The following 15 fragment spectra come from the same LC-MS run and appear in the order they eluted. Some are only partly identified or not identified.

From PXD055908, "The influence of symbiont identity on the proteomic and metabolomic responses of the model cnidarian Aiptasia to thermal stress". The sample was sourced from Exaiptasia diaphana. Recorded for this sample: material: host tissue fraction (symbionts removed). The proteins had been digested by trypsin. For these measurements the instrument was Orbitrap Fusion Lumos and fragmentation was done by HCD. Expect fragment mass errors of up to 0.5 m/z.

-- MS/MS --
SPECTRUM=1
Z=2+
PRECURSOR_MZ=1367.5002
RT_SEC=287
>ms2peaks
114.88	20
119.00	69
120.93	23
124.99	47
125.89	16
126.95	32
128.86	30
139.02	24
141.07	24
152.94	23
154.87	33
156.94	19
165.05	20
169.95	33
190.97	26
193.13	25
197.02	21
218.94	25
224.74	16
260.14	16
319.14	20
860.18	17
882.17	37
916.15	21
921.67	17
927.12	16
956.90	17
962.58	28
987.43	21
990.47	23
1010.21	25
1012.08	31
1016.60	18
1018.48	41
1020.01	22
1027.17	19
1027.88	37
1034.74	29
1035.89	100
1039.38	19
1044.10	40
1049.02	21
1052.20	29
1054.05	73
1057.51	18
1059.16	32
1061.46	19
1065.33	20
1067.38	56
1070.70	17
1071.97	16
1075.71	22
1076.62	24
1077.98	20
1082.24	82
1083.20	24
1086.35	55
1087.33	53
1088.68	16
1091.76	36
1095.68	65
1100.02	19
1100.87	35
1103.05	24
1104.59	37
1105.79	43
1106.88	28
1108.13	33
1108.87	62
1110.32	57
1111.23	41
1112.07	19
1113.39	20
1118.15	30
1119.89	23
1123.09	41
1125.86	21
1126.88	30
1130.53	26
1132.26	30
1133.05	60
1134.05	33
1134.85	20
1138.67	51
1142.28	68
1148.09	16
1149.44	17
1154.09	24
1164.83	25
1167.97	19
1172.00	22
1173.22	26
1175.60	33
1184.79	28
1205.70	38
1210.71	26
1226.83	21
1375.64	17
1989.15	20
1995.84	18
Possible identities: unidentified

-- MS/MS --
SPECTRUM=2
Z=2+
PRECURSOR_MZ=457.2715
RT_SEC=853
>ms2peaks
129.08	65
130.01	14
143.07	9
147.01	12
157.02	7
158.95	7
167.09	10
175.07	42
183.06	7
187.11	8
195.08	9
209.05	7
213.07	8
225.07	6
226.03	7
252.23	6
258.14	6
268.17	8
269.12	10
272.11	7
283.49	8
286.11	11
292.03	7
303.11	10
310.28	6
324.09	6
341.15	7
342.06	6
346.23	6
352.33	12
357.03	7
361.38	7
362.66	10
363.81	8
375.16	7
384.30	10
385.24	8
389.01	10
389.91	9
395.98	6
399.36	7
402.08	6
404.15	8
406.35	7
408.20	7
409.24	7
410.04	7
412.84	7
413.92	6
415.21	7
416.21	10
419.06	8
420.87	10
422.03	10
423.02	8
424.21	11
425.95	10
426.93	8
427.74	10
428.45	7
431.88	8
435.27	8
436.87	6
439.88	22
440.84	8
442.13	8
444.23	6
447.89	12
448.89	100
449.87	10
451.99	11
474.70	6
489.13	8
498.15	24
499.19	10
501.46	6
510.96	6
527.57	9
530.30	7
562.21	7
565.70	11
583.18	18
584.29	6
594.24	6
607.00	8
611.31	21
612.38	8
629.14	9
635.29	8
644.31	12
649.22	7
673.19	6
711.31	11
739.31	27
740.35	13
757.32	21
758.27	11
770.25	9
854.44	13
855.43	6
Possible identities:
1. RLNNIQR, 95%
Calculated monoisotopic mass: 912.5253 Da | Precursor error: +3.4 ppm | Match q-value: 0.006
Fragment matches: a1 129.08, y1-H2O 157.02, y1 175.07, y2-NH3 286.11, y2 303.11, b3 384.30, y3 416.21, b4 498.15, b4 13C 499.19, y4 530.30, b5-NH3 594.24, b5 611.31, b5 13C 612.38, y5 644.31, b6 739.31, y6 757.32, y6 13C 758.27

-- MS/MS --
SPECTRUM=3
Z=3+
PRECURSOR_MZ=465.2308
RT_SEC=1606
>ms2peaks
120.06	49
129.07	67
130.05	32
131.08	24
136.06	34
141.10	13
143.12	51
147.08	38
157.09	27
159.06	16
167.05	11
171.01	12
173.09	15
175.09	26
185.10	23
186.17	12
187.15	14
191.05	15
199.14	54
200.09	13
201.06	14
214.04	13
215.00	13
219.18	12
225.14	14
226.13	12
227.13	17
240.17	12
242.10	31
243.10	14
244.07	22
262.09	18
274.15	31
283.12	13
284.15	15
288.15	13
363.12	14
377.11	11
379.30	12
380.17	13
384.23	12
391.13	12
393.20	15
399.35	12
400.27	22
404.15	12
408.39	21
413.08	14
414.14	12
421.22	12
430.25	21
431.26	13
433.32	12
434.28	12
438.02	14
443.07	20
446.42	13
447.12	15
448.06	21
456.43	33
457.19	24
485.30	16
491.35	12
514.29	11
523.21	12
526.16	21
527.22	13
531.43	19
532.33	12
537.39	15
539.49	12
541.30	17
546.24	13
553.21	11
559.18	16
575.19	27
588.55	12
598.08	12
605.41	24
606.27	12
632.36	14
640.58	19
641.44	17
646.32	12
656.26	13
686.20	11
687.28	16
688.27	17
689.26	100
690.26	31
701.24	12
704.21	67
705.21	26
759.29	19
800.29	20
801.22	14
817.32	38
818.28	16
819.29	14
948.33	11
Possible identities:
1. IAFNEYDKEHK, 99%
Calculated monoisotopic mass: 1392.6674 Da | Precursor error: +2.3 ppm | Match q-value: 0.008 | From protein: Phosphomannomutase (A0A913X9Q1)
Fragment matches: F immonium 120.06, y1-H2O 129.07, Y immonium 136.06, y1 147.08, a2 157.09, b2 185.10, y6+++ 274.15, y2 284.15, b5++ 288.15, y3 413.08, b8++ 491.35, y4 541.30, b5 575.19, y9++ 605.41, y5 656.26, y7 948.33

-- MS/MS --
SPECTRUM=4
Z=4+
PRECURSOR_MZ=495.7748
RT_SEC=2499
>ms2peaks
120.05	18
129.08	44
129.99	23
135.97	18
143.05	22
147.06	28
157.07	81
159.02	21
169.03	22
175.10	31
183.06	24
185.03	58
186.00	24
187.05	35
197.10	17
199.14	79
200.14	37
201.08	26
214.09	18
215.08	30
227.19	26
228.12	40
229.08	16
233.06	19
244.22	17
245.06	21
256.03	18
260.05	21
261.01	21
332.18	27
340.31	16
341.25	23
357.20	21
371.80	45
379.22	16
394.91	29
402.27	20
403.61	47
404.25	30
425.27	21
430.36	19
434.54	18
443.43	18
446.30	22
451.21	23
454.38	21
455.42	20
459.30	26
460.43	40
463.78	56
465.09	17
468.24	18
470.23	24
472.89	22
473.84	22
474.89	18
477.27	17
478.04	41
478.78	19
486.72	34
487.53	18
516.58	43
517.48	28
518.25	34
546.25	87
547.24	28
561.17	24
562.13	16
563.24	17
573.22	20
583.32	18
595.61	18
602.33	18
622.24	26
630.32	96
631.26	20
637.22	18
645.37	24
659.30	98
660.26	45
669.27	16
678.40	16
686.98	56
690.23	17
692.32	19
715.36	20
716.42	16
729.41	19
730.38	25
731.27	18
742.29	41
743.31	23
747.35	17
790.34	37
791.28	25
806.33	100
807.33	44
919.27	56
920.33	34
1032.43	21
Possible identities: no reliable match

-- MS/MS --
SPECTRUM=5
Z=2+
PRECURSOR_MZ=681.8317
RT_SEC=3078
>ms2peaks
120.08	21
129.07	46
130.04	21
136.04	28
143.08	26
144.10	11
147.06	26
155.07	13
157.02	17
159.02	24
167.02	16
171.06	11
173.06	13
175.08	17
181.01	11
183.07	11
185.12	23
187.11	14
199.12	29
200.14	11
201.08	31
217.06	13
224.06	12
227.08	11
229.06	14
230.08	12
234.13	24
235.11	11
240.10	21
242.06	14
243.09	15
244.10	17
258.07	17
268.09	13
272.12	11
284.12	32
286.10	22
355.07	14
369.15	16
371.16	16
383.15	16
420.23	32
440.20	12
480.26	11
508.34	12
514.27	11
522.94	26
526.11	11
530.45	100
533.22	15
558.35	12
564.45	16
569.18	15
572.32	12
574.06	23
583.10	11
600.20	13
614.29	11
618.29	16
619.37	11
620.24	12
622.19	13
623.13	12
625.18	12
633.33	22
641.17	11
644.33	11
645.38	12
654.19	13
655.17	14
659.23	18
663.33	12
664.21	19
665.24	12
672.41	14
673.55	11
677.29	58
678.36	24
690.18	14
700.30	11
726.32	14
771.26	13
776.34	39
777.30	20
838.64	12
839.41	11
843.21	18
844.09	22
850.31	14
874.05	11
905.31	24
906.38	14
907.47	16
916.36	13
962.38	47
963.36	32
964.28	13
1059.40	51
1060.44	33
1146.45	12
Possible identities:
1. ESSPGEVGSIWSK, 99%
Calculated monoisotopic mass: 1361.6463 Da | Precursor error: +1.9 ppm | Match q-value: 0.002 | From protein: Eukaryotic translation initiation factor 4 gamma 2 (A0A913Y3F8)
Fragment matches: y1-H2O 129.07, y1 147.06, W immonium 159.02, b2 or y2-NH3 217.06, y2 234.13, b3-H2O 286.10, b4-H2O 383.15, y3 420.23, b5-H2O 440.20, y10++ 530.45, y4 533.22, b6-H2O 569.18, y5 620.24, y6-H2O 659.23, y6 677.29, y6 13C 678.36, y7 776.34, y7 13C 777.30, y8 905.31, y8 13C 906.38, y9 962.38, y9 13C 963.36, y10 1059.40, y10 13C 1060.44, y11 1146.45

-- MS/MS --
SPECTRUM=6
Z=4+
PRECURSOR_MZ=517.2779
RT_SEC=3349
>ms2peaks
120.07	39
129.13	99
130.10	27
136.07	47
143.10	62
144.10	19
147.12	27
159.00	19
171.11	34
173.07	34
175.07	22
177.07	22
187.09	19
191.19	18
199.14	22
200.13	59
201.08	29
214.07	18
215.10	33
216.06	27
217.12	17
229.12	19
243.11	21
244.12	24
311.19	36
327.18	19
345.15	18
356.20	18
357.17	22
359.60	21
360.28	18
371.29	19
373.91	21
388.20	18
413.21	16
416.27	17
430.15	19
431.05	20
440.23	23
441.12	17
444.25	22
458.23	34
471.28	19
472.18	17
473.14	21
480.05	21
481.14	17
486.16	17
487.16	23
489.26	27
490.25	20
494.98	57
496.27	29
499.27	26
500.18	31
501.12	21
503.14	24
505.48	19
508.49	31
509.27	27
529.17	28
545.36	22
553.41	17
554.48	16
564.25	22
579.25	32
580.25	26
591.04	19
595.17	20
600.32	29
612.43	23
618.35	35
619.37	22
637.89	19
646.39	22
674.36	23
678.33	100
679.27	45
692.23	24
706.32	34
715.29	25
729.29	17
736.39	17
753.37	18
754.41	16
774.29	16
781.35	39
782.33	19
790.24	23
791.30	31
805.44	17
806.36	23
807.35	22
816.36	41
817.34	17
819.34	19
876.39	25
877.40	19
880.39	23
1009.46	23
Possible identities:
1. TDKLPGM[Oxidation]QAVEVYETIKK, 99%
Calculated monoisotopic mass: 2065.0765 Da | Precursor error: +2.9 ppm | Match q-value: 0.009 | From protein: E1 ubiquitin-activating enzyme (A0A913XYA1)
Fragment matches: y1-H2O 129.13, Y immonium 136.07, y1 147.12, b3++ 173.07, b3-H2O 327.18, b3 345.15, y3 388.20, b4-H2O 440.23, b8++ 444.25, b4 458.23, y4 489.26, b10++ 529.17, b6 612.43, y5 618.35, y6 781.35, y6 13C 782.33, y7 880.39, y8 1009.46

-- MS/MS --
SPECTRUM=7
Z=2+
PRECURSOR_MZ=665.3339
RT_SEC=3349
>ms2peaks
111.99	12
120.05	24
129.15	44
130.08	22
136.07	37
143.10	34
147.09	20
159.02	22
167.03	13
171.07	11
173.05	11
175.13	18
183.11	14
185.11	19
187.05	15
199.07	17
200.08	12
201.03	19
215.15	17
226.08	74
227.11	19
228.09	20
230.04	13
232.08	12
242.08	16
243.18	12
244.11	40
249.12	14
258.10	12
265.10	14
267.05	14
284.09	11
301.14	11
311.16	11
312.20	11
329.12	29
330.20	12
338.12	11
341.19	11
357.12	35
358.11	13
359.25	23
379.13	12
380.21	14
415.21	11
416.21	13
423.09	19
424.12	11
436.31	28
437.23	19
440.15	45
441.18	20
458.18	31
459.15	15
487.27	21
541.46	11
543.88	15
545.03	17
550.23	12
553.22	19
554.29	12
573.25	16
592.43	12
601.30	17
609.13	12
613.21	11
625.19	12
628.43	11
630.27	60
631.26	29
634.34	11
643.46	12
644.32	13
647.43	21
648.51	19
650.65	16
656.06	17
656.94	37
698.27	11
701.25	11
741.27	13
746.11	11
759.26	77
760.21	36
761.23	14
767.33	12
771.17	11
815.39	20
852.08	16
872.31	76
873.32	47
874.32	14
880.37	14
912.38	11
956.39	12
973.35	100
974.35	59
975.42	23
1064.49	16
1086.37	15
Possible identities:
1. [Acetyl]-SNLTIEGHGFGR, 99%
Calculated monoisotopic mass: 1328.6473 Da | Precursor error: +4.5 ppm | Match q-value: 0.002 | From protein: NADP-dependent oxidoreductase domain-containing protein (A0A913XDD4)
Fragment matches: F immonium 120.05, y1 175.13, b2-H2O 226.08, y2 232.08, b2 244.11, a3 329.12, b3 357.12, y3 379.13, y4 436.31, b4-H2O 440.15, b4 458.18, y10++ 543.88, b5-H2O 553.22, y5 573.25, y6 630.27, y6 13C 631.26, y7 759.26, y7 13C 760.21, y8 872.31, y8 13C 873.32, y9 973.35, y9 13C 974.35, y10 1086.37

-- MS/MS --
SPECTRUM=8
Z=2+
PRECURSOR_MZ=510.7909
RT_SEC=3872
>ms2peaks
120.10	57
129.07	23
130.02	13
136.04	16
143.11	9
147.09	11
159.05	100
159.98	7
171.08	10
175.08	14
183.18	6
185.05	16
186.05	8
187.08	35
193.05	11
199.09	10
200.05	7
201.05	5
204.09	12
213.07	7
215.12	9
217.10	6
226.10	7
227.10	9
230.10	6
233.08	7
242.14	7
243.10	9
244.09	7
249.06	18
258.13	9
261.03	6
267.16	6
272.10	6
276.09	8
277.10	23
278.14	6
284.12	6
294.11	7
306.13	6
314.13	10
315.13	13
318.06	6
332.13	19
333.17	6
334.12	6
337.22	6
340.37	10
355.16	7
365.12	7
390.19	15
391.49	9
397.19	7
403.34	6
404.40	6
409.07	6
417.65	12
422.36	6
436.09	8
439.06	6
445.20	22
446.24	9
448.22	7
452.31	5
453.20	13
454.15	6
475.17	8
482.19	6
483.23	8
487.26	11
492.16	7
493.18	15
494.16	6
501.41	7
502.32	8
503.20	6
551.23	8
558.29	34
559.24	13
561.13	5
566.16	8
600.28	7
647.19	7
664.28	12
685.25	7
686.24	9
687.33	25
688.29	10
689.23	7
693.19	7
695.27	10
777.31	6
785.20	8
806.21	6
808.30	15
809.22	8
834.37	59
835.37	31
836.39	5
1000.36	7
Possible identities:
1. SVFELIQGK, 98%
Calculated monoisotopic mass: 1019.5651 Da | Precursor error: +2.1 ppm | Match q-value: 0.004 | From protein: Nucleoredoxin (A0A913XTS7)
Fragment matches: F immonium 120.10, y1-H2O 129.07, y1 147.09, a2 159.05, b2 187.08, y2 204.09, a3 306.13, y3-H2O 314.13, y3-NH3 315.13, y3 332.13, b3 334.12, y7++ 417.65, y4 445.20, y5 558.29, y5 13C 559.24, y6 687.33, y6 13C 688.29, y7 834.37, y7 13C 835.37

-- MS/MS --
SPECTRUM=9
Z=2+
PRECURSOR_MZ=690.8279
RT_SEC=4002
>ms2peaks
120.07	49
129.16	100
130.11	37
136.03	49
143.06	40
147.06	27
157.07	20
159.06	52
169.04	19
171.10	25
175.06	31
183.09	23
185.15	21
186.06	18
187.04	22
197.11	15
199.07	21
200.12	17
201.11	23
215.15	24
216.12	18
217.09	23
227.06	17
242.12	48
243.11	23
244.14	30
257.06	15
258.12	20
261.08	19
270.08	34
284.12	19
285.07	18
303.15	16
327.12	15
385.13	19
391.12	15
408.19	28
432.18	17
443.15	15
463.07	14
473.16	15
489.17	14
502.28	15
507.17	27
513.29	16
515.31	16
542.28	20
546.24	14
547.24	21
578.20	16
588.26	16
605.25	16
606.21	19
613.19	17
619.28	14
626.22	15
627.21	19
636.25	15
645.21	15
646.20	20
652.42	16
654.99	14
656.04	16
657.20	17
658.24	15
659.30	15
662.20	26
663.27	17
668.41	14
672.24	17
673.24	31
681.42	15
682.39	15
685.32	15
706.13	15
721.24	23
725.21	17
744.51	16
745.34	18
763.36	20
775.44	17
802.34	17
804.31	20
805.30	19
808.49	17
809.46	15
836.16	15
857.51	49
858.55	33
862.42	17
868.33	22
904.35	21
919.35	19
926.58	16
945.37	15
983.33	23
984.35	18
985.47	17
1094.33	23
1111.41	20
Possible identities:
1. [Acetyl]-AGVQDFDVVM[Oxidation]NK, 99%
Calculated monoisotopic mass: 1379.6391 Da | Precursor error: +1.5 ppm | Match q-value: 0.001 | From protein: CAP N-terminal domain-containing protein (A0A913WY12)
Fragment matches: F immonium 120.07, y1-H2O 129.16, a2 143.06, y1 147.06, b2 171.10, a3 242.12, y2 261.08, b3 270.08, y3-NH3 391.12, y3 408.19, y4-H2O 489.17, y4 507.17, b5 513.29, y5-H2O 588.26, y5 606.21, y6 721.24, y7 868.33, y8 983.33, y8 13C 984.35, y9 1111.41

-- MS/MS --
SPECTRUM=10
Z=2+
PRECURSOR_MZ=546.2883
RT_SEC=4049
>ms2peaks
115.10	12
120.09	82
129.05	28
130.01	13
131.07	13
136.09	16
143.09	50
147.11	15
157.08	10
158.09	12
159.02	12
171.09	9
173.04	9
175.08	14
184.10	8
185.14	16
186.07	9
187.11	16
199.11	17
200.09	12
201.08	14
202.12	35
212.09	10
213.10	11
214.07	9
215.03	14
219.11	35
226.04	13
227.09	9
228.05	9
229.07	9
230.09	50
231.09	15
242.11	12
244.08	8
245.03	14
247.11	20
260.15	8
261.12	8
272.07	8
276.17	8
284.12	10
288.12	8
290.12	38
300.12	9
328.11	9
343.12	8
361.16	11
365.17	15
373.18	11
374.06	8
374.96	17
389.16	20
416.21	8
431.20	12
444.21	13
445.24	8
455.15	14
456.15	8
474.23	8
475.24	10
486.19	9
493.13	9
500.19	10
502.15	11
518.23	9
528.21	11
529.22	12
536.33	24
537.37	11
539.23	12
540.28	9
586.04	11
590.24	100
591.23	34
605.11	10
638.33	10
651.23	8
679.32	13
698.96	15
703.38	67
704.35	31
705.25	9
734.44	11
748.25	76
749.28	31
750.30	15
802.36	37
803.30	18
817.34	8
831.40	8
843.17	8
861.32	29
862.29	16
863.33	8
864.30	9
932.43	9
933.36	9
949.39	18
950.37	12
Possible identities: not identified

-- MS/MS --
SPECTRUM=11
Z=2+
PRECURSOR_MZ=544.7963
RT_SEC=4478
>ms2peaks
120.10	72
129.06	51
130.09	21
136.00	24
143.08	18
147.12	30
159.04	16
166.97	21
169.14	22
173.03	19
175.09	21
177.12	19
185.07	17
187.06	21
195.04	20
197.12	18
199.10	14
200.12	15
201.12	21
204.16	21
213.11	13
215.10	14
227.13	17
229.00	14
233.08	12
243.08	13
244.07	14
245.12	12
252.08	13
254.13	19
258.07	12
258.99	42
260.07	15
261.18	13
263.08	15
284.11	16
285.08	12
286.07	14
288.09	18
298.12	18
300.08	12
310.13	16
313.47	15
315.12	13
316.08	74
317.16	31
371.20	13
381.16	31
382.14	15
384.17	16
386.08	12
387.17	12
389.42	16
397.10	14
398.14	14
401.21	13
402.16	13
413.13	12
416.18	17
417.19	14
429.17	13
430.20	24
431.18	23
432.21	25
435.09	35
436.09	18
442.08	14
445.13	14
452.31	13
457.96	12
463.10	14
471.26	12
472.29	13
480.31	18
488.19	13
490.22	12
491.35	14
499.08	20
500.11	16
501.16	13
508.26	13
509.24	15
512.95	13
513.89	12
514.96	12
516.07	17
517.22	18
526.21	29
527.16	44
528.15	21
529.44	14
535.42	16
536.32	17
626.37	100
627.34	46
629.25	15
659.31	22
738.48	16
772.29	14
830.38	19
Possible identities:
1. [Gln->pyro-Glu]-QM[Oxidation]GFPVLAVK, 65%
2. something else, 35%
Fragment matches: F immonium 120.10, y1-H2O 129.06, y1 147.12, b2 258.99, a3 288.09, b3-H2O 298.12, b3 316.08, y4 430.20, a4 435.09, b4-H2O 445.13, b4 463.10, y6 626.37, y6 13C 627.34, b6 659.31, b7 772.29, y8 830.38

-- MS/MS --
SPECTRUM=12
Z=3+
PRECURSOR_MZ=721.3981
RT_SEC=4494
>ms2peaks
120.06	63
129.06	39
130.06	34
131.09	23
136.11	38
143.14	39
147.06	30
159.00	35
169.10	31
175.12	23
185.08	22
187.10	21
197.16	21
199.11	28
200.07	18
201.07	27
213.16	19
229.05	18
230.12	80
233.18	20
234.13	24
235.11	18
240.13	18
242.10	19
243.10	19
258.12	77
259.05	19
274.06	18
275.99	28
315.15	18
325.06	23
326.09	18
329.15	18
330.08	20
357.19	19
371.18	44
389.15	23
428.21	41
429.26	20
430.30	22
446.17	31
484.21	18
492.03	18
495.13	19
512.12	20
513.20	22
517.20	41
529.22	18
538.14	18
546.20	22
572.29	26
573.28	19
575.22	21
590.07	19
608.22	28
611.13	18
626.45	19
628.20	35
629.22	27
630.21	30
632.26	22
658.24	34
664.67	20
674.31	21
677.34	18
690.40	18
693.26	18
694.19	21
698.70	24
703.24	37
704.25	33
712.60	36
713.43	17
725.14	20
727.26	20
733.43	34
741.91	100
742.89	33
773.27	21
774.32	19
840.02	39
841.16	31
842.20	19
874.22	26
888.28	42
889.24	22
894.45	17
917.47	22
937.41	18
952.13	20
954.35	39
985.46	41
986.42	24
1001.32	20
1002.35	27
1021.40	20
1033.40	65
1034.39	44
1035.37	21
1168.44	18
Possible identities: unknown

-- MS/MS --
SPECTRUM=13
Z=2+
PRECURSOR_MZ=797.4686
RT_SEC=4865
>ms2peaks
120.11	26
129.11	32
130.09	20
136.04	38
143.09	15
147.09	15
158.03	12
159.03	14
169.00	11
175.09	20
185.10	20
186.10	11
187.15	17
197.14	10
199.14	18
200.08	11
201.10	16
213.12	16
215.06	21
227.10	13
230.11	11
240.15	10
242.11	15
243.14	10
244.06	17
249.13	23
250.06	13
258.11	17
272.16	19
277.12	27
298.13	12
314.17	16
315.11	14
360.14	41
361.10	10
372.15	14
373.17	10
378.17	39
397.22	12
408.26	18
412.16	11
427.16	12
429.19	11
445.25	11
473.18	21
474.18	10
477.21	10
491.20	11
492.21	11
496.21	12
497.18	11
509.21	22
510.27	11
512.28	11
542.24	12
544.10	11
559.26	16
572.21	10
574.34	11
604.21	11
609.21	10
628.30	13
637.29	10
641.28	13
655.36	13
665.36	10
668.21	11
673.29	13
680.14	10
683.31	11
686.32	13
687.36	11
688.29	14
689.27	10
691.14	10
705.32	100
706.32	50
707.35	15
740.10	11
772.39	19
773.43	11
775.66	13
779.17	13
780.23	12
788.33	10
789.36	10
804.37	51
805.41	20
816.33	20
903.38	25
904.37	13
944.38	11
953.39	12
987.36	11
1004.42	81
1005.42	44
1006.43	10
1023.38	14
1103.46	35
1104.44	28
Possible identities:
1. LYTLVTVVPVTNFK, 99%
Calculated monoisotopic mass: 1592.9178 Da | Precursor error: +3.1 ppm | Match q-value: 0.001 | From protein: Large ribosomal subunit protein eL31 (A0A913YC51)
Fragment matches: F immonium 120.11, y1-H2O 129.11, Y immonium 136.04, y1 147.09, a2 249.13, b2 277.12, b3-H2O 360.14, b3-H2O 13C 361.10, b3 378.17, y3 408.26, b4-H2O 473.18, b4 491.20, y4-NH3 492.21, y4 509.21, b5-H2O 572.21, b6-H2O 673.29, y6-NH3 688.29, y6 705.32, y6 13C 706.32, b7-H2O 772.39, b7-H2O 13C 773.43, prec-H2O++ 788.33, y7 804.37, y7 13C 805.41, y8 903.38, y8 13C 904.37, y9 1004.42, y9 13C 1005.42, y10 1103.46, y10 13C 1104.44

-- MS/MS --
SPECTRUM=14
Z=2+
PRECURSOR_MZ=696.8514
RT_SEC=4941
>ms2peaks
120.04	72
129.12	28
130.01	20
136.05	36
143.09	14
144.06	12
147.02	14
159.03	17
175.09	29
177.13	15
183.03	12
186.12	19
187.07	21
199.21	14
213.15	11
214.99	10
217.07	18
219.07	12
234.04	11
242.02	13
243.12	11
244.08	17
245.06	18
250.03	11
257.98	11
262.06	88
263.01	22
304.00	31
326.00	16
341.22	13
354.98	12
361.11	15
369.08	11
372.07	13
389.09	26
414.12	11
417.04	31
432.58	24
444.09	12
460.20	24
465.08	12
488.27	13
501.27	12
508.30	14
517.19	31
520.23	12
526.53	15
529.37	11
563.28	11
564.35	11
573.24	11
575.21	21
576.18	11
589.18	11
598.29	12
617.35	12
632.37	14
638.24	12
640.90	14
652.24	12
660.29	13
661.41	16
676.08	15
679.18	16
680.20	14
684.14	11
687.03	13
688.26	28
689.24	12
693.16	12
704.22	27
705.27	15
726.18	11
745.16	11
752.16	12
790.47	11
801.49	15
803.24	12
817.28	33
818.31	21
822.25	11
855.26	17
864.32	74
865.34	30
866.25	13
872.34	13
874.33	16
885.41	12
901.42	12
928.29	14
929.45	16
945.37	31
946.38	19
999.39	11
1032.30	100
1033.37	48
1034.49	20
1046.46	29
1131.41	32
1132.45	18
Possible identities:
1. FNVSQLEDWVR, 95%
Calculated monoisotopic mass: 1391.6834 Da | Precursor error: +3.5 ppm | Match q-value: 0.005
Fragment matches: W immonium 159.03, y1 175.09, a2 234.04, b2-H2O 244.08, b2-NH3 245.06, b2 262.06, b3 361.11, y3 460.20, y8++ 517.19, y4 575.21, y5 704.22, y5 13C 705.27, y6 817.28, y7 945.37, y7 13C 946.38, y8 1032.30, y8 13C 1033.37, y9 1131.41, y9 13C 1132.45

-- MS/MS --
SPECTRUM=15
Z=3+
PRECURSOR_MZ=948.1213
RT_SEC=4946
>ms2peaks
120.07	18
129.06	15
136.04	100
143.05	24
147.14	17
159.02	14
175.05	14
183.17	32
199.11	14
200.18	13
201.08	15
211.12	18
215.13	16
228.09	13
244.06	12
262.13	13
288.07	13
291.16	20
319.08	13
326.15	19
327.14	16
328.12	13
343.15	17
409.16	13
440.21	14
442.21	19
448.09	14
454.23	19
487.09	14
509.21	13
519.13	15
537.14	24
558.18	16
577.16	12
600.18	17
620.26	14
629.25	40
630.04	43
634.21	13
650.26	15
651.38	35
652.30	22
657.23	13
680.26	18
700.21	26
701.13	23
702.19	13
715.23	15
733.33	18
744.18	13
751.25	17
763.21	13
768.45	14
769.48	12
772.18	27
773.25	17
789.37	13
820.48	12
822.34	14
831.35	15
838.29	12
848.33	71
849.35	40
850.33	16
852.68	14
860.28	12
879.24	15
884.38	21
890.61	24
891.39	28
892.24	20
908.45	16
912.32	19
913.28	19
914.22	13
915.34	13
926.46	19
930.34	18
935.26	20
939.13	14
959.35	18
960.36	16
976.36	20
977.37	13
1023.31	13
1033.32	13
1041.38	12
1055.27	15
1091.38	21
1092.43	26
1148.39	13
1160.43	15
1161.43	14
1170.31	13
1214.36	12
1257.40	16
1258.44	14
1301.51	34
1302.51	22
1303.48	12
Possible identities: not identified